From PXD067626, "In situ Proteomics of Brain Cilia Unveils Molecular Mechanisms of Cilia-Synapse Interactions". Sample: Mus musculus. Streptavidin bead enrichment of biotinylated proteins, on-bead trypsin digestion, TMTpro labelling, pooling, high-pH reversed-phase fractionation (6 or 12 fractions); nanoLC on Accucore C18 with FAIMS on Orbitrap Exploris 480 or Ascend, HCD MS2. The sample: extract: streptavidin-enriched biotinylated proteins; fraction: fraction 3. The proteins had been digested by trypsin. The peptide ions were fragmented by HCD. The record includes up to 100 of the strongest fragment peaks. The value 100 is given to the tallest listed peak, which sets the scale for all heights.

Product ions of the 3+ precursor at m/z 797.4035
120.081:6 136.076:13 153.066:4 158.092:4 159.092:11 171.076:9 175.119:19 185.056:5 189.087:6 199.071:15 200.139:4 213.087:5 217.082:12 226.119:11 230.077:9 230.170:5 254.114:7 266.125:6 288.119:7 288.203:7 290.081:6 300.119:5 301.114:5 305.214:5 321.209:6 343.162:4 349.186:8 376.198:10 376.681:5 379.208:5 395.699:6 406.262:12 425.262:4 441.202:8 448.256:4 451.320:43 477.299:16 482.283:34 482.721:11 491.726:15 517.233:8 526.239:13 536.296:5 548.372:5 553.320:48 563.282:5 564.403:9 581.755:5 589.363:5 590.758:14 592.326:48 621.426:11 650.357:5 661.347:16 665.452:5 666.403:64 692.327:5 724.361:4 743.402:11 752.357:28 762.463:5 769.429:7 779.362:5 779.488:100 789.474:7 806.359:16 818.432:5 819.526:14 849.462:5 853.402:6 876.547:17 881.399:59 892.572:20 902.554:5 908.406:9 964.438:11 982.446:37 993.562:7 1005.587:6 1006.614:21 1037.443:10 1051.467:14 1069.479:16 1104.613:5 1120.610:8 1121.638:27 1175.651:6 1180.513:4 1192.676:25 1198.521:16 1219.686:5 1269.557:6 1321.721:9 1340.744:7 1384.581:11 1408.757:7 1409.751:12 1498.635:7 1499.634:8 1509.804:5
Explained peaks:
m/z 175.119: y1
m/z 288.203: y2
m/z 425.262: y3
m/z 482.283: y4
m/z 553.320: y5
m/z 666.403: y6
m/z 779.488: y7
m/z 892.572: y8
m/z 1006.614: y9
m/z 1121.638: y10
m/z 1192.676: y11
m/z 1321.721: y12
m/z 1408.757: y13
m/z 1509.804: y14
m/z 406.262: b1
m/z 477.299: b2
m/z 592.326: b3
m/z 752.357: b4
m/z 881.399: b5
m/z 982.446: b6
m/z 1069.479: b7
m/z 1198.521: b8
m/z 1269.557: b9
m/z 1384.581: b10
m/z 1498.635: b11
m/z 158.092: y1-NH3
m/z 536.296: y5-NH3
m/z 762.463: y7-NH3
m/z 1104.613: y10-NH3
m/z 1175.651: y11-NH3
m/z 964.438: b6-H2O
m/z 1051.467: b7-H2O
m/z 1180.513: b8-H2O
m/z 724.361: a4
m/z 853.402: a5
m/z 171.076: internal TS-H2O
m/z 189.087: internal TS
m/z 199.071: internal SE-H2O
m/z 217.082: internal SE
m/z 230.077: internal DN
m/z 266.125: internal AGH
m/z 288.119: internal SEA
m/z 290.081: internal C(cam)E
m/z 301.114: internal ADN
m/z 343.162: internal DNI
m/z 379.208: internal LAGH
m/z 305.214: whole tag
m/z 1409.751: y13 13C
m/z 1499.634: b11 13C
Best candidate: (tmtpro)-TADC(cam)ETSEADNILLAGHLR, 0.99
Modifications: a TMTpro tag on the N-terminus and carbamidomethylation on C4
Chemical formula: C93[13C]7H165N27[15N]2O36S
Monoisotopic mass: 2389.1868 Da
Explained intensity: 65%
Protein match: Ubiquitin carboxyl-terminal hydrolase 24 (Usp24, B1AY13)
Location: 1550-1568
Taxon: Mus musculus
Observed mass: 2389.189 Da